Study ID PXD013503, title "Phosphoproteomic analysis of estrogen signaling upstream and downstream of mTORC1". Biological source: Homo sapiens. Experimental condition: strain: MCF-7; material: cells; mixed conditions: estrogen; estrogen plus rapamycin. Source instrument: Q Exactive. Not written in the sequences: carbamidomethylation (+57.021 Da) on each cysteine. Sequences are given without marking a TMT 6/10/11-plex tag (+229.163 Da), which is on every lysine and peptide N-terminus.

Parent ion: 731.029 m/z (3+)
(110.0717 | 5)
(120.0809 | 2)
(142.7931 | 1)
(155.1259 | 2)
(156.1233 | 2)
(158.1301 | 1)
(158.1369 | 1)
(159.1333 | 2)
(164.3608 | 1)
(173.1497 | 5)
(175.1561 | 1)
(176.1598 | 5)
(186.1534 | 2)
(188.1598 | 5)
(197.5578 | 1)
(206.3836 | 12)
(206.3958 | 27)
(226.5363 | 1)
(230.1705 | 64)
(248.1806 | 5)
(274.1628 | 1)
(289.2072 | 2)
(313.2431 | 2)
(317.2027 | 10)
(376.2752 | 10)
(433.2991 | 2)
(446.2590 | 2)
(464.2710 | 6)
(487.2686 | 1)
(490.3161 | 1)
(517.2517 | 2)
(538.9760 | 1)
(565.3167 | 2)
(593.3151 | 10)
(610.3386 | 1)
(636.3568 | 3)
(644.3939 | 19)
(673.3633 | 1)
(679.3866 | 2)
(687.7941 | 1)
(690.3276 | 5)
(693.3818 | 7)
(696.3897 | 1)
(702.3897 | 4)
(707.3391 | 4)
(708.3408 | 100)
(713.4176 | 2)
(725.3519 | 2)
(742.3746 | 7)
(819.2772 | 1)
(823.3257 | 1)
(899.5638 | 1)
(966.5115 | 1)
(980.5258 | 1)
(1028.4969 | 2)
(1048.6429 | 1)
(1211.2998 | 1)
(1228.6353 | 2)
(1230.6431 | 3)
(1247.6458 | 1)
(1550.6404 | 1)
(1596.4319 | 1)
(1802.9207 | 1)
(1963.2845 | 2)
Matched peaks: [(110.0717, "immonium H"), (120.0809, "immonium F"), (230.1705, "cleaved tag"), (289.2072, "a1"), (317.2027, "b1"), (376.2752, "y1"), (446.2590, "b2-H2O"), (464.2710, "b2"), (490.3161, "y2"), (517.2517, "int PPNHA"), (565.3167, "a3"), (593.3151, "b3"), (644.3939, "y4"), (673.3633, "int PPNHAR"), (690.3276, "b4-H2O"), (693.3818, "y11-H3PO4^2"), (708.3408, "b4"), (713.4176, "y5-H3PO4"), (725.3519, "parent-NH3^3"), (742.3746, "y11^2")]
Top candidate: SFEDPPNHARS(+79.97)PGNK (confidence 99%)
Modified residues: phosphorylation on S11 | Elemental formula: C86[13C]8H146N25[15N]2O31P | Calculated monoisotopic mass: 2190.0625 Da | Intensity explained: 68% | Protein match: DNA (cytosine-5)-methyltransferase 1 (DNMT1, P26358) | Protein positions: 1095-1109 | Taxon: Homo sapiens | Neutral mass: 2190.065 Da | Order taken from the database: P5-S11, P12-G13